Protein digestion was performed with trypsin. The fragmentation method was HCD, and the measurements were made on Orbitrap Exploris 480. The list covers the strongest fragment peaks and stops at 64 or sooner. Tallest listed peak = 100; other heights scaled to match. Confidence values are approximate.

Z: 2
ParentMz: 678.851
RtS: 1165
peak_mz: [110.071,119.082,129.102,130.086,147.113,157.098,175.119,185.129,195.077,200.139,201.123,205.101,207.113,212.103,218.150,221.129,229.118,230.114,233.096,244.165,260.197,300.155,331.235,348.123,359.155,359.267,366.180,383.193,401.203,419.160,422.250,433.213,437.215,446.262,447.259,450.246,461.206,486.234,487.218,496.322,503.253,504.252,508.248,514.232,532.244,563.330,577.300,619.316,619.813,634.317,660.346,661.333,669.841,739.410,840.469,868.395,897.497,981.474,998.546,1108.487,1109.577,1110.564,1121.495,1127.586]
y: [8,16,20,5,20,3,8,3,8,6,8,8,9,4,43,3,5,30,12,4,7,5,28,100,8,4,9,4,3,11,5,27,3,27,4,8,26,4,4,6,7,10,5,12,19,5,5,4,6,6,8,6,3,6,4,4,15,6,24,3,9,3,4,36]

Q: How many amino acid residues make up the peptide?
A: It has 12 residues.

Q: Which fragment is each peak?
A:
147.113 → y1 +K
260.197 → y2 +I
359.267 → y3 +V
496.322 → y4 +H
840.469 → y7 +TGW
897.497 → y8 +G
998.546 → y9 +T
1127.586 → y10 +E
230.114 → b2 +TQ
359.155 → b3 +E
129.102 → y1-18
130.086 → y1-17
1109.577 → y10-18
1110.564 → y10-17
619.316 → y11-18(2+)
619.813 → y11-17(2+)
212.103 → b2-18
669.841 → prec-18(2+)
110.071 → imm. H

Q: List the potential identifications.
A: TQETGTGWHVIK (very high)